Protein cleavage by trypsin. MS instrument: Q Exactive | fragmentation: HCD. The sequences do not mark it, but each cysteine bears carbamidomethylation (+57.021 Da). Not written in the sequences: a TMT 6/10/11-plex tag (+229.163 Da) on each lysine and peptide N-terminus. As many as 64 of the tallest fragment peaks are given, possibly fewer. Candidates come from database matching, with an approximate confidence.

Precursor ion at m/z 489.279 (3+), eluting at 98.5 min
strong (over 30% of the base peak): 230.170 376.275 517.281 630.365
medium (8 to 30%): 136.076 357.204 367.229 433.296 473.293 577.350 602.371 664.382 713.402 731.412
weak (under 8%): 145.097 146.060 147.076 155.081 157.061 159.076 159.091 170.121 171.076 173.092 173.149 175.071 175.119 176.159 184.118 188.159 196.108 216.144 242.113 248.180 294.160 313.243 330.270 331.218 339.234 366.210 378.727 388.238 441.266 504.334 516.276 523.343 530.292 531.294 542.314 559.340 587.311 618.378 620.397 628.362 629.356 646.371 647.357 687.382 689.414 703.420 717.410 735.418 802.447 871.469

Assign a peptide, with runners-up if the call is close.
TGEITASSNK
Estimated confidence: 0.99

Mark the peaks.
145.097 [internal TA-CO], 147.076 [internal SS-CO], 155.081 [internal TA-H2O], 157.061 [internal SS-H2O], 159.076 [internal AS], 173.092 [internal TA], 175.071 [internal SS], 230.170 [tag ion], 331.218 [b1], 376.275 [y1], 388.238 [b2], 473.293 [y2-NH3], 517.281 [b3], 559.340 [y3-H2O], 577.350 [y3], 602.371 [a4], 630.365 [b4], 646.371 [y4-H2O], 647.357 [y4-NH3], 664.382 [y4], 703.420 [a5], 713.402 [b5-H2O], 717.410 [y5-H2O], 731.412 [b5], 735.418 [y5], 802.447 [b6], 871.469 [b7-H2O]
Likely interfering peptide: HYGPGWVSM[Oxidation]ANAGK, 4+, precursor 488.01. Ions: 433.296 [y2], 504.334 [y3], 530.292 [b2], 587.311 [b3], 618.378 [y4], 689.414 [y5]